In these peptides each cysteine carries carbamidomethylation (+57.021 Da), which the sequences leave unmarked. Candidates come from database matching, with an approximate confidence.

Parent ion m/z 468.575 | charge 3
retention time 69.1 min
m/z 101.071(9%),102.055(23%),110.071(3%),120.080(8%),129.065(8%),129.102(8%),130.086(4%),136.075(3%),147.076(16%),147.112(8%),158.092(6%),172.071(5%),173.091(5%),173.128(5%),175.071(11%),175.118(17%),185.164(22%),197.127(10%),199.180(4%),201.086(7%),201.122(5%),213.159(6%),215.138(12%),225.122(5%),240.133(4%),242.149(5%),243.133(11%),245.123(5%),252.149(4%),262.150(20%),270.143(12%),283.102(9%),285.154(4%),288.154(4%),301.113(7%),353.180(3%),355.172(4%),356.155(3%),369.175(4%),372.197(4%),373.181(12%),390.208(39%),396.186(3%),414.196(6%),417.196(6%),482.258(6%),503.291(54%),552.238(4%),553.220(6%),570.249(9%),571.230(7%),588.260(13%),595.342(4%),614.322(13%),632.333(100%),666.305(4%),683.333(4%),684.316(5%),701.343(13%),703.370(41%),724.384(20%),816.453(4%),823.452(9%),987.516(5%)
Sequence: SSLEGNLAEIQSR (99%)
Modifications: none
Formula: C57H98N18O23
Species: Sparus aurata
Order not shown by the fragments: G5-N6
Ions assigned: 101.071 [Q immonium], 102.055 [E immonium], 147.076 [a2], 158.092 [y1-NH3], 172.071 [int. GN], 173.091 [int. AE-CO], 173.128 [int. SL-CO], 175.071 [b2], 175.118 [y1], 201.086 [int. AE], 201.122 [int. SL], 215.138 [int. LE-CO], 225.122 [int. LE-H2O], 242.149 [int. IQ], 243.133 [int. LE], 245.123 [y2-NH3], 252.149 [y4^2], 262.150 [y2], 270.143 [b3-H2O], 283.102 [int. EGN-H2O], 285.154 [int. GNL], 288.154 [b3], 301.113 [int. EGN], 372.197 [y3-H2O], 373.181 [y3-NH3], 390.208 [y3], 414.196 [int. LEGN], 417.196 [b4], 503.291 [y4], 570.249 [b6-H2O], 571.230 [b6-NH3], 588.260 [b6], 614.322 [y5-H2O], 632.333 [y5], 683.333 [b7-H2O], 684.316 [b7-NH3], 701.343 [b7], 703.370 [y6], 816.453 [y7], 987.516 [y9]

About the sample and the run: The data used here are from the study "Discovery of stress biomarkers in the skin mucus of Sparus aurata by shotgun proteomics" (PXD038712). The sample was prepared from Sparus aurata. Sample details: material: skin mucus; treatment: hypoxia. The protease here was trypsin. Instrument = Q Exactive.